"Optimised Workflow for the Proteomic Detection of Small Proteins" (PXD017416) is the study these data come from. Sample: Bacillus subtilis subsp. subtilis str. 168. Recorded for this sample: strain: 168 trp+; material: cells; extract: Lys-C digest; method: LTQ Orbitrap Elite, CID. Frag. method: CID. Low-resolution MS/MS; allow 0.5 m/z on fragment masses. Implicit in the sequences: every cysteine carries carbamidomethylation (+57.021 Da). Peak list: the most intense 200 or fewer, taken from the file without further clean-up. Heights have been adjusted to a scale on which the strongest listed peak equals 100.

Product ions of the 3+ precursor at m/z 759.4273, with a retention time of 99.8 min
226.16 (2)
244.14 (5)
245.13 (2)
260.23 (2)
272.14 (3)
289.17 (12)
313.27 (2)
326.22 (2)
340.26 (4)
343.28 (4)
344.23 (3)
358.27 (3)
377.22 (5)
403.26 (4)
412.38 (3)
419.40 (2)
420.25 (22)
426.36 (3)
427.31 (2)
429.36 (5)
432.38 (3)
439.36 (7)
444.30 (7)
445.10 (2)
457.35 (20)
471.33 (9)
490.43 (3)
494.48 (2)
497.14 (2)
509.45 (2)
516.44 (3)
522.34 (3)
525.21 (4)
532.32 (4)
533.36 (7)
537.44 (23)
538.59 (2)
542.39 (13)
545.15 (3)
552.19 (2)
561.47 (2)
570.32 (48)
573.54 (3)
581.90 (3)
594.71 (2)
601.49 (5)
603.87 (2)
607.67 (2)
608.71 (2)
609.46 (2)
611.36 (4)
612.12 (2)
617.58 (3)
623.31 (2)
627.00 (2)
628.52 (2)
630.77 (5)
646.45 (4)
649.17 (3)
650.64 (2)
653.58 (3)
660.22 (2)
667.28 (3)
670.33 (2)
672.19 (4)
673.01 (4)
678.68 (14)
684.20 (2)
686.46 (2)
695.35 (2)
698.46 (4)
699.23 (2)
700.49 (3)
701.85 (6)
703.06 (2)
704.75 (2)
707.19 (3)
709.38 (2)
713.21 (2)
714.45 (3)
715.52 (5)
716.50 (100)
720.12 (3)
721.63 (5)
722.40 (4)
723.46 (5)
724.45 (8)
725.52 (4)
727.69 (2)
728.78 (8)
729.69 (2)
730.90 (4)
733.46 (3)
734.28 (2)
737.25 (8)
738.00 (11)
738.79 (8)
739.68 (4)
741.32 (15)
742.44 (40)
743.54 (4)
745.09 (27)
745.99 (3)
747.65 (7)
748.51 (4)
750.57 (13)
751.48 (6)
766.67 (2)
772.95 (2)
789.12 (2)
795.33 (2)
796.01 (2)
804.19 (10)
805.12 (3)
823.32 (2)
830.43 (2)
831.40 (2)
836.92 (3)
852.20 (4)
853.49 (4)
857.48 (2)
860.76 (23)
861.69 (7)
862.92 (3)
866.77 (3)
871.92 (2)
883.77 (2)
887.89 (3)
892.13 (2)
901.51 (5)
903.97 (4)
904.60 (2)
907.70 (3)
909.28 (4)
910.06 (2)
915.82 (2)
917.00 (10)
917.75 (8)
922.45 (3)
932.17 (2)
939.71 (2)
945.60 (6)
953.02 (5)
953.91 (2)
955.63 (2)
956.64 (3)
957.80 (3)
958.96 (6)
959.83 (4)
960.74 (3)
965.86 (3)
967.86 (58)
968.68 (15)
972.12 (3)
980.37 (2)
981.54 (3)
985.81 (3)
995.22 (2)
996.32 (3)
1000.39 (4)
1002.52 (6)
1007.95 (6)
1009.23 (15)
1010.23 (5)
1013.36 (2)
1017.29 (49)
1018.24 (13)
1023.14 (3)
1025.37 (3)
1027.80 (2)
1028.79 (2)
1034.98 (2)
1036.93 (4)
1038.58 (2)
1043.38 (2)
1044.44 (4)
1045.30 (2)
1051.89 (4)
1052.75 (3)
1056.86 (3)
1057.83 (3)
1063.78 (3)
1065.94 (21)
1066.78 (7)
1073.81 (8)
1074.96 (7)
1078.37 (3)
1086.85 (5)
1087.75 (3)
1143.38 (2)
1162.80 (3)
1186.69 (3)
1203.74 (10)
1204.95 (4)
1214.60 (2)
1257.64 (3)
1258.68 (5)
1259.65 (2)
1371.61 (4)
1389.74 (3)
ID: NEVTIIYRVDGEGTRLLSLK (prob. 0.99)
Modified residues: none
Chemical formula: C100H170N28O32
Bonds covered: 9 of 19
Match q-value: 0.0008
From protein: Dihydroorotate dehydrogenase B (NAD(+)), electron transfer subunit (pyrK, P25983)
Position in protein: 64-83
Taxon: Bacillus subtilis
Observed mass: 2275.260 Da
Stretches of unproven order: N1-E2, Y7-D10, G11-E12, G13-S18
Ion assignments:
b2: 244.14
y2: 260.23
y10++: 537.44
b6: 670.33
y18+++: 678.68
y14++: 804.19
y15++: 860.76
y16++: 917.00
y17++: 967.86
b18++: 1009.23
y18++: 1017.29
b19++: 1065.94
b10: 1203.74
b12: 1389.74